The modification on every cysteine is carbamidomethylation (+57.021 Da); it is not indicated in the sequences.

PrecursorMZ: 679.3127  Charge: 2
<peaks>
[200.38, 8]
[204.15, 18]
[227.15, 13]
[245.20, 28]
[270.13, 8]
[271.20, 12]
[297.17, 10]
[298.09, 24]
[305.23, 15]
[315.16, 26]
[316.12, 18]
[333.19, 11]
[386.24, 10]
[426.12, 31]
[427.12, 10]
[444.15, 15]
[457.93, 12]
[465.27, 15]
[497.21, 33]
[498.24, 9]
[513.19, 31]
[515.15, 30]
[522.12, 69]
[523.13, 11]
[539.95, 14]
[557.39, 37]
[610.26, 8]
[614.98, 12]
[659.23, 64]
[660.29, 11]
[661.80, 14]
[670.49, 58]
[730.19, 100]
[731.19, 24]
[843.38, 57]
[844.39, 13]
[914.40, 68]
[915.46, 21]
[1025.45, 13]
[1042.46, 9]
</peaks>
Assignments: 204.15: y2 | 227.15: b2-H2O | 245.20: b2 | 298.09: b3-H2O | 305.23: y3 | 316.12: b3 | 426.12: b4-H2O | 444.15: b4 | 457.93: y9 2+ | 465.27: y4 | 497.21: b5-H2O | 515.15: b5 | 522.12: y5 | 523.13: y5 isotope | 557.39: y11 2+ | 610.26: b6-H2O | 614.98: y12 2+ | 659.23: y6 | 660.29: y6 isotope | 670.49: precursor-H2O 2+ | 730.19: y7 | 731.19: y7 isotope | 843.38: y8 | 844.39: y8 isotope | 914.40: y9 | 915.46: y9 isotope | 1025.45: y10-NH3 or a10 | 1042.46: y10
Proposed sequence: EDAQAIAHGCTGK
Probability: 99%
Mods: only the fixed ones | Explained intensity: 84% | Backbone bonds with an ion: 11 of 12 | Neutral mass: 1356.611 Da

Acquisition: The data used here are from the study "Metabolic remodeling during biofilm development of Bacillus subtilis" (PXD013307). Organism of origin: Bacillus subtilis subsp. subtilis NCIB 3610 = ATCC 6051 = DSM 10. Cell pellets lysed in 6 M guanidine HCl with heating, methanol precipitation, reduction/alkylation (TCEP/CAA) in urea, overnight trypsin digestion, Strata-X desalting; peptides analysed by nanoLC-MS/MS on Orbitrap instruments. Sample details: strain: NCIB 3610; material: pellicle biofilm cells; time: 28 h. The proteins had been digested by trypsin. Fragmentation mode: HCD. MS2 resolution: low (0.5 m/z tolerance).